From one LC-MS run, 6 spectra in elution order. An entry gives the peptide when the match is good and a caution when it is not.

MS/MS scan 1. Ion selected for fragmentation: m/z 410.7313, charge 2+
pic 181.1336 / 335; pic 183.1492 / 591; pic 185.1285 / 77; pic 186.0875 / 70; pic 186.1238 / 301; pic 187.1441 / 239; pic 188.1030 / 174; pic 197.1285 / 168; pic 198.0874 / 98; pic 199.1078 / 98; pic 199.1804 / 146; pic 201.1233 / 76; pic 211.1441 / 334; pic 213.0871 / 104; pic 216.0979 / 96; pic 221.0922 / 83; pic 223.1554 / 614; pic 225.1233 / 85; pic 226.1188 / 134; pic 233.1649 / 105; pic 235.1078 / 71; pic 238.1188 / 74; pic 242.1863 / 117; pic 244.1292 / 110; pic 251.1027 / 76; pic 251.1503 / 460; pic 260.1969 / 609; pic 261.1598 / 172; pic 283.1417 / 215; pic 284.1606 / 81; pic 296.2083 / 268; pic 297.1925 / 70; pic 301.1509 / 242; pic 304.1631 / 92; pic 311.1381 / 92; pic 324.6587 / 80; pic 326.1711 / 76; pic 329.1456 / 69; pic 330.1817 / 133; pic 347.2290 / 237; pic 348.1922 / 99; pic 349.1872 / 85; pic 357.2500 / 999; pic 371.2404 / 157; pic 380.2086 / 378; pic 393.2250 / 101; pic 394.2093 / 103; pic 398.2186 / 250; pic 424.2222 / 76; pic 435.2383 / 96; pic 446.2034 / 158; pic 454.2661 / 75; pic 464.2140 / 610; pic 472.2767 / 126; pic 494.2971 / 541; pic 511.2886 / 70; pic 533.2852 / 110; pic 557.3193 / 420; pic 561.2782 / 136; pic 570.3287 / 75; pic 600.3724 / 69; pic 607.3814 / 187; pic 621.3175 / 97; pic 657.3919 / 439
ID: YGKDPLK - confident
Fragment matches:
pic 181.1336 / 335 (none); pic 183.1492 / 591 (none); pic 185.1285 / 77 (none); pic 186.0875 / 70 (none); pic 186.1238 / 301 (none); pic 187.1441 / 239 (none); pic 188.1030 / 174 (none); pic 197.1285 / 168 (none); pic 198.0874 / 98 (none); pic 199.1078 / 98 (none); pic 199.1804 / 146 (none); pic 201.1233 / 76 (none); pic 211.1441 / 334 (none); pic 213.0871 / 104 (none); pic 216.0979 / 96 (none); pic 221.0922 / 83 (b2); pic 223.1554 / 614 (none); pic 225.1233 / 85 (none); pic 226.1188 / 134 (none); pic 233.1649 / 105 (none); pic 235.1078 / 71 (none); pic 238.1188 / 74 (none); pic 242.1863 / 117 (y2-H2O); pic 244.1292 / 110 (none); pic 251.1027 / 76 (none); pic 251.1503 / 460 (none); pic 260.1969 / 609 (y2); pic 261.1598 / 172 (none); pic 283.1417 / 215 (none); pic 284.1606 / 81 (none); pic 296.2083 / 268 (none); pic 297.1925 / 70 (none); pic 301.1509 / 242 (GKD internal); pic 304.1631 / 92 (none); pic 311.1381 / 92 (none); pic 324.6587 / 80 (none); pic 326.1711 / 76 (DPL internal); pic 329.1456 / 69 (none); pic 330.1817 / 133 (none); pic 347.2290 / 237 (none); pic 348.1922 / 99 (none); pic 349.1872 / 85 (b3); pic 357.2500 / 999 (y3); pic 371.2404 / 157 (none); pic 380.2086 / 378 (none); pic 393.2250 / 101 (none); pic 394.2093 / 103 (none); pic 398.2186 / 250 (none); pic 424.2222 / 76 (none); pic 435.2383 / 96 (none); pic 446.2034 / 158 (b4-H2O); pic 454.2661 / 75 (y4-H2O); pic 464.2140 / 610 (b4); pic 472.2767 / 126 (y4); pic 494.2971 / 541 (none); pic 511.2886 / 70 (none); pic 533.2852 / 110 (none); pic 557.3193 / 420 (none); pic 561.2782 / 136 (none); pic 570.3287 / 75 (none); pic 600.3724 / 69 (y5); pic 607.3814 / 187 (none); pic 621.3175 / 97 (none); pic 657.3919 / 439 (y6)

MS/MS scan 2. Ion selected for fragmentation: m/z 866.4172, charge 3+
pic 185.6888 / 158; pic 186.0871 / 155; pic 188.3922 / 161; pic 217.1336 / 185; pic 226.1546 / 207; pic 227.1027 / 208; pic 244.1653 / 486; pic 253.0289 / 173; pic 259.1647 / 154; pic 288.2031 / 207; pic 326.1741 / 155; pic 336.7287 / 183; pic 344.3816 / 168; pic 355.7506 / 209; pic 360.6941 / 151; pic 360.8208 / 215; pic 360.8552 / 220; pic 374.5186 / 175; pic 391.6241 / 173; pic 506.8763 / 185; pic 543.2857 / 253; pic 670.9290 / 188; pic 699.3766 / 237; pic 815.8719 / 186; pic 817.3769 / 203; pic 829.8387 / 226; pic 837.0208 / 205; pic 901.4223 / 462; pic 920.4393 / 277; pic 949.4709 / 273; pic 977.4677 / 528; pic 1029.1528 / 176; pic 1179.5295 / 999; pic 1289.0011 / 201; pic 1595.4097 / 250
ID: GTRVEGVYDSDPEKNPNAEFFPK as its M+1 isotope - fairly confident
Fragment matches:
pic 185.6888 / 158 (none); pic 186.0871 / 155 (none); pic 188.3922 / 161 (none); pic 217.1336 / 185 (none); pic 226.1546 / 207 (y2-H2O); pic 227.1027 / 208 (none); pic 244.1653 / 486 (y2); pic 253.0289 / 173 (none); pic 259.1647 / 154 (none); pic 288.2031 / 207 (none); pic 326.1741 / 155 (none); pic 336.7287 / 183 (none); pic 344.3816 / 168 (none); pic 355.7506 / 209 (none); pic 360.6941 / 151 (y6-H2O^2+); pic 360.8208 / 215 (none); pic 360.8552 / 220 (none); pic 374.5186 / 175 (none); pic 391.6241 / 173 (none); pic 506.8763 / 185 (none); pic 543.2857 / 253 (b5); pic 670.9290 / 188 (none); pic 699.3766 / 237 (b7); pic 815.8719 / 186 (b15-NH3^2+); pic 817.3769 / 203 (none); pic 829.8387 / 226 (none); pic 837.0208 / 205 (none); pic 901.4223 / 462 (none); pic 920.4393 / 277 (none); pic 949.4709 / 273 (y8); pic 977.4677 / 528 (b9); pic 1029.1528 / 176 (none); pic 1179.5295 / 999 (b11); pic 1289.0011 / 201 (none); pic 1595.4097 / 250 (none)

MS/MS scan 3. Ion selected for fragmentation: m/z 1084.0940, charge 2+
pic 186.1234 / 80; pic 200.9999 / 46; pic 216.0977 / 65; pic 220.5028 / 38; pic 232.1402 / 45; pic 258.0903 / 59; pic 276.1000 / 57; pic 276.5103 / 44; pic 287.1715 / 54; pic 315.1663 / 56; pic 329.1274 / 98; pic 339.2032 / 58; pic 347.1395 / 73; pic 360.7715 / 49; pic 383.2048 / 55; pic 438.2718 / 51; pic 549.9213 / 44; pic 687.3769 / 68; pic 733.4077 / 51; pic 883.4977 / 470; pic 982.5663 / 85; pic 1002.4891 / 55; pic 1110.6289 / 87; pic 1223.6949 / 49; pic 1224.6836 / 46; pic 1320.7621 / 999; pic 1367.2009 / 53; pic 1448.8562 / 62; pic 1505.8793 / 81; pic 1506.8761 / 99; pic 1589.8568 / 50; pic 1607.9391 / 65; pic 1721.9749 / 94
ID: GMSAVNTGKPIQVPVGGEVLGR as its M+1 isotope - confident
Fragment matches:
pic 186.1234 / 80 (GK internal); pic 200.9999 / 46 (none); pic 216.0977 / 65 (NT internal); pic 220.5028 / 38 (none); pic 232.1402 / 45 (y2); pic 258.0903 / 59 (b3-H2O); pic 276.1000 / 57 (b3); pic 276.5103 / 44 (none); pic 287.1715 / 54 (TGK internal); pic 315.1663 / 56 (VNT internal); pic 329.1274 / 98 (b4-H2O); pic 339.2032 / 58 (PIQ internal); pic 347.1395 / 73 (b4); pic 360.7715 / 49 (none); pic 383.2048 / 55 (none); pic 438.2718 / 51 (PIQV internal); pic 549.9213 / 44 (none); pic 687.3769 / 68 (y7); pic 733.4077 / 51 (none); pic 883.4977 / 470 (y9); pic 982.5663 / 85 (y10); pic 1002.4891 / 55 (none); pic 1110.6289 / 87 (y11); pic 1223.6949 / 49 (none); pic 1224.6836 / 46 (none); pic 1320.7621 / 999 (y13); pic 1367.2009 / 53 (none); pic 1448.8562 / 62 (y14); pic 1505.8793 / 81 (y15); pic 1506.8761 / 99 (y15 iso1); pic 1589.8568 / 50 (none); pic 1607.9391 / 65 (none); pic 1721.9749 / 94 (none)

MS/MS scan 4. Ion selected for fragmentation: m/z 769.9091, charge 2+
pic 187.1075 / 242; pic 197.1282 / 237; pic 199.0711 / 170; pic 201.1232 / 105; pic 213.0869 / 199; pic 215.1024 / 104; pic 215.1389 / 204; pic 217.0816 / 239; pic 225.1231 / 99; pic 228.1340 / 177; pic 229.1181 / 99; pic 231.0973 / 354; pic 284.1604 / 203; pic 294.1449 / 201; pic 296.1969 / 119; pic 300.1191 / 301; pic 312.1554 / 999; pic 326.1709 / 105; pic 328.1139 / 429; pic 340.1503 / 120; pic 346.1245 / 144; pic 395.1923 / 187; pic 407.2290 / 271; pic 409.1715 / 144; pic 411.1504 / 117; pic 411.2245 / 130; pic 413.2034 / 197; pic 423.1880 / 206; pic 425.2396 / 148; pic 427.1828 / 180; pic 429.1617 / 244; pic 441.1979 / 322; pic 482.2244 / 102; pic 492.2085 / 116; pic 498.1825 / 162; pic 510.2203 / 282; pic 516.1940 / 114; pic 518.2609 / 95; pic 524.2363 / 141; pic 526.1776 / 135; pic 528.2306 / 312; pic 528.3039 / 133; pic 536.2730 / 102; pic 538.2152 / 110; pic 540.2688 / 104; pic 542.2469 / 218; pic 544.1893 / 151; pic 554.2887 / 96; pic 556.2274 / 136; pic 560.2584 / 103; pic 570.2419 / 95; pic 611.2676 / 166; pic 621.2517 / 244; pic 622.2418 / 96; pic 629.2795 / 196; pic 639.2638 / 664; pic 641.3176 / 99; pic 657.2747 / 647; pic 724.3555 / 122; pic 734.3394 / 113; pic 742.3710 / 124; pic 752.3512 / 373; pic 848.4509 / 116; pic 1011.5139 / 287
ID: SALDKLYGYPVDVV - tentative
Fragment matches:
pic 187.1075 / 242 (none); pic 197.1282 / 237 (none); pic 199.0711 / 170 (none); pic 201.1232 / 105 (none); pic 213.0869 / 199 (none); pic 215.1024 / 104 (none); pic 215.1389 / 204 (none); pic 217.0816 / 239 (none); pic 225.1231 / 99 (none); pic 228.1340 / 177 (none); pic 229.1181 / 99 (none); pic 231.0973 / 354 (none); pic 284.1604 / 203 (none); pic 294.1449 / 201 (none); pic 296.1969 / 119 (none); pic 300.1191 / 301 (none); pic 312.1554 / 999 (none); pic 326.1709 / 105 (none); pic 328.1139 / 429 (none); pic 340.1503 / 120 (none); pic 346.1245 / 144 (none); pic 395.1923 / 187 (none); pic 407.2290 / 271 (none); pic 409.1715 / 144 (none); pic 411.1504 / 117 (none); pic 411.2245 / 130 (none); pic 413.2034 / 197 (none); pic 423.1880 / 206 (none); pic 425.2396 / 148 (none); pic 427.1828 / 180 (none); pic 429.1617 / 244 (none); pic 441.1979 / 322 (none); pic 482.2244 / 102 (none); pic 492.2085 / 116 (none); pic 498.1825 / 162 (none); pic 510.2203 / 282 (none); pic 516.1940 / 114 (none); pic 518.2609 / 95 (none); pic 524.2363 / 141 (none); pic 526.1776 / 135 (none); pic 528.2306 / 312 (none); pic 528.3039 / 133 (y5); pic 536.2730 / 102 (none); pic 538.2152 / 110 (none); pic 540.2688 / 104 (none); pic 542.2469 / 218 (none); pic 544.1893 / 151 (none); pic 554.2887 / 96 (none); pic 556.2274 / 136 (none); pic 560.2584 / 103 (none); pic 570.2419 / 95 (none); pic 611.2676 / 166 (none); pic 621.2517 / 244 (none); pic 622.2418 / 96 (none); pic 629.2795 / 196 (none); pic 639.2638 / 664 (none); pic 641.3176 / 99 (none); pic 657.2747 / 647 (none); pic 724.3555 / 122 (none); pic 734.3394 / 113 (none); pic 742.3710 / 124 (none); pic 752.3512 / 373 (none); pic 848.4509 / 116 (b8); pic 1011.5139 / 287 (b9)

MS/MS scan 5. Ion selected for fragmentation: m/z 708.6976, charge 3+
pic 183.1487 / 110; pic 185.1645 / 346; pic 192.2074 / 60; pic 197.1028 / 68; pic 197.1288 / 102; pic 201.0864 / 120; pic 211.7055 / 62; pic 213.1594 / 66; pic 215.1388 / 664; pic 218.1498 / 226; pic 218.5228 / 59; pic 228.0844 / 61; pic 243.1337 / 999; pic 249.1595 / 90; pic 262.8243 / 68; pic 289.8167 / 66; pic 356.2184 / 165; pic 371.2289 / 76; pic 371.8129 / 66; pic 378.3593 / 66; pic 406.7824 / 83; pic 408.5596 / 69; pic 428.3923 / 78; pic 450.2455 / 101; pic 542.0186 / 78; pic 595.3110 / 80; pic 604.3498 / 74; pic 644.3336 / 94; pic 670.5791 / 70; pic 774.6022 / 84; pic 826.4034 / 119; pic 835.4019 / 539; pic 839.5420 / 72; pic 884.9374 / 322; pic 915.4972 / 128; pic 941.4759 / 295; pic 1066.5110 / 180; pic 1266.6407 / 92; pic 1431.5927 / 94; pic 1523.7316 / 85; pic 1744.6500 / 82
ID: LEIVGSSATSIEEAVNNAVAK + a sodium ion in place of a proton (+21.982 Da) (site open) - tentative
Fragment matches:
pic 183.1487 / 110 (none); pic 185.1645 / 346 (IV-CO internal); pic 192.2074 / 60 (none); pic 197.1028 / 68 (none); pic 197.1288 / 102 (none); pic 201.0864 / 120 (EA internal); pic 211.7055 / 62 (none); pic 213.1594 / 66 (IV internal); pic 215.1388 / 664 (a2); pic 218.1498 / 226 (y2); pic 218.5228 / 59 (none); pic 228.0844 / 61 (none); pic 243.1337 / 999 (b2); pic 249.1595 / 90 (none); pic 262.8243 / 68 (none); pic 289.8167 / 66 (none); pic 356.2184 / 165 (b3); pic 371.2289 / 76 (y4-NH3); pic 371.8129 / 66 (none); pic 378.3593 / 66 (none); pic 406.7824 / 83 (none); pic 408.5596 / 69 (none); pic 428.3923 / 78 (none); pic 450.2455 / 101 (none); pic 542.0186 / 78 (none); pic 595.3110 / 80 (none); pic 604.3498 / 74 (none); pic 644.3336 / 94 (none); pic 670.5791 / 70 (none); pic 774.6022 / 84 (none); pic 826.4034 / 119 (y17-H2O^2+); pic 835.4019 / 539 (y17^2+); pic 839.5420 / 72 (none); pic 884.9374 / 322 (y18^2+); pic 915.4972 / 128 (y9); pic 941.4759 / 295 (y19^2+); pic 1066.5110 / 180 (y10); pic 1266.6407 / 92 (y12); pic 1431.5927 / 94 (none); pic 1523.7316 / 85 (none); pic 1744.6500 / 82 (none)

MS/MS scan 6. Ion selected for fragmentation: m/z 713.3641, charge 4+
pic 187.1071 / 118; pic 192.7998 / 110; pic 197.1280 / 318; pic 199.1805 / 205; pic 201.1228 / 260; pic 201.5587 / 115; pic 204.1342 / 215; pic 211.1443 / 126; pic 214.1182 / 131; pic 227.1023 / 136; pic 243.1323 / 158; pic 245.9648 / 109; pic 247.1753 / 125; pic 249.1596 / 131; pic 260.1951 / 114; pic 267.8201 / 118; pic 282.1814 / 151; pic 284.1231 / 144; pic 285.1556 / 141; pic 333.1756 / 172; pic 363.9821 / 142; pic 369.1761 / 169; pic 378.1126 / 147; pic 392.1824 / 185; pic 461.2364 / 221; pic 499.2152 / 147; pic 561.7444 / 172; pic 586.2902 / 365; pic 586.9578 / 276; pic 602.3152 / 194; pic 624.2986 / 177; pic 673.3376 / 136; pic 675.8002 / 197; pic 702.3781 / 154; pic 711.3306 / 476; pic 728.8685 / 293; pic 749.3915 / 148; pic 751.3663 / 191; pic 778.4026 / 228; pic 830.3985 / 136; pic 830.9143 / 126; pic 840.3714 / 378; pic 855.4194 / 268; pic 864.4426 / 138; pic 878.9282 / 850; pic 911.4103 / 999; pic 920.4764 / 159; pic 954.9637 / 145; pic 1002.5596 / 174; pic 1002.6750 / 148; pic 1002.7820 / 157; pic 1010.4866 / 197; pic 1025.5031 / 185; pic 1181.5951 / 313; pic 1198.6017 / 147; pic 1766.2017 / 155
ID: VKEPGSAGEPLYLDVVNAVAESYQEGK as its M+1 isotope - fairly confident
Fragment matches:
pic 187.1071 / 118 (y2-NH3); pic 192.7998 / 110 (none); pic 197.1280 / 318 (none); pic 199.1805 / 205 (none); pic 201.1228 / 260 (none); pic 201.5587 / 115 (none); pic 204.1342 / 215 (y2); pic 211.1443 / 126 (b2-NH3); pic 214.1182 / 131 (none); pic 227.1023 / 136 (none); pic 243.1323 / 158 (none); pic 245.9648 / 109 (none); pic 247.1753 / 125 (none); pic 249.1596 / 131 (none); pic 260.1951 / 114 (none); pic 267.8201 / 118 (none); pic 282.1814 / 151 (none); pic 284.1231 / 144 (EPG internal); pic 285.1556 / 141 (VNA internal); pic 333.1756 / 172 (y3); pic 363.9821 / 142 (none); pic 369.1761 / 169 (none); pic 378.1126 / 147 (none); pic 392.1824 / 185 (YLD internal); pic 461.2364 / 221 (y4); pic 499.2152 / 147 (PGSAGE internal); pic 561.7444 / 172 (none); pic 586.2902 / 365 (none); pic 586.9578 / 276 (none); pic 602.3152 / 194 (PLYLD internal); pic 624.2986 / 177 (y5); pic 673.3376 / 136 (none); pic 675.8002 / 197 (none); pic 702.3781 / 154 (none); pic 711.3306 / 476 (y6); pic 728.8685 / 293 (b14^2+); pic 749.3915 / 148 (none); pic 751.3663 / 191 (none); pic 778.4026 / 228 (b15^2+); pic 830.3985 / 136 (none); pic 830.9143 / 126 (none); pic 840.3714 / 378 (y7); pic 855.4194 / 268 (b9); pic 864.4426 / 138 (none); pic 878.9282 / 850 (none); pic 911.4103 / 999 (y8); pic 920.4764 / 159 (b18^2+); pic 954.9637 / 145 (none); pic 1002.5596 / 174 (none); pic 1002.6750 / 148 (none); pic 1002.7820 / 157 (none); pic 1010.4866 / 197 (y9); pic 1025.5031 / 185 (none); pic 1181.5951 / 313 (none); pic 1198.6017 / 147 (none); pic 1766.2017 / 155 (none)

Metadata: The sample was sourced from Chlorobaculum tepidum TLS. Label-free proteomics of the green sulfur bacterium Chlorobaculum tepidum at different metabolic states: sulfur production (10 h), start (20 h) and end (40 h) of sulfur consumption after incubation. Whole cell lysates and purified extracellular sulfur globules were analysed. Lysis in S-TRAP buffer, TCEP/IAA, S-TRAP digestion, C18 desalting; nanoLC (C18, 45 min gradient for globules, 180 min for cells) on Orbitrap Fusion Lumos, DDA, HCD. Conditions of this sample: material: whole cell lysate; time: 40 hours post incubation. Proteins were subjected to digestion with trypsin. Frag. method: HCD.